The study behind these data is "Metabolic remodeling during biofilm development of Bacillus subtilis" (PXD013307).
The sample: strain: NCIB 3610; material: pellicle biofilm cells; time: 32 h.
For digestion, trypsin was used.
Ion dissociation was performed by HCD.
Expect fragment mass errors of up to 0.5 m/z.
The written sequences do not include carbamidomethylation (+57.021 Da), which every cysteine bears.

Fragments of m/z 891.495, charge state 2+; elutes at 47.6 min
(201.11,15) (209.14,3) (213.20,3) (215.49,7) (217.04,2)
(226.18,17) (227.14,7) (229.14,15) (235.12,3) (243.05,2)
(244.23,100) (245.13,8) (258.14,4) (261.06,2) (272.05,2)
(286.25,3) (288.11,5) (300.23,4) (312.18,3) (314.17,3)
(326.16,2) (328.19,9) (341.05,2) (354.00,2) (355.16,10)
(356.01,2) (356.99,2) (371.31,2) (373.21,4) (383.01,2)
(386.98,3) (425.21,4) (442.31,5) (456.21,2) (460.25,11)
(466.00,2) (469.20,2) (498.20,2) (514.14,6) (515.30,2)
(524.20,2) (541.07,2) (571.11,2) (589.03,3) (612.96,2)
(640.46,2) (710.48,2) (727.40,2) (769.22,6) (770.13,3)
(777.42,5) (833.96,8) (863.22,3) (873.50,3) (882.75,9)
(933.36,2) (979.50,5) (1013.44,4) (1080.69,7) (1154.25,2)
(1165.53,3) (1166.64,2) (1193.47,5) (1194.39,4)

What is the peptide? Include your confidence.
* DIVWVRPITIESEPK, 99%

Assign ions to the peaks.
- 201.11: a2
- 226.18: y2-H2O
- 229.14: b2
- 244.23: y2
- 300.23: a3
- 328.19: b3
- 355.16: y3-H2O
- 356.01: y3-H2O M+1
- 373.21: y3
- 442.31: y4-H2O
- 460.25: y4
- 514.14: b4
- 515.30: b4 M+1
- 833.96: y14++
- 882.75: p-H2O++
- 979.50: b8
- 1013.44: y9
- 1080.69: b9

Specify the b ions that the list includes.
b2, b3, b4, b8 and b9.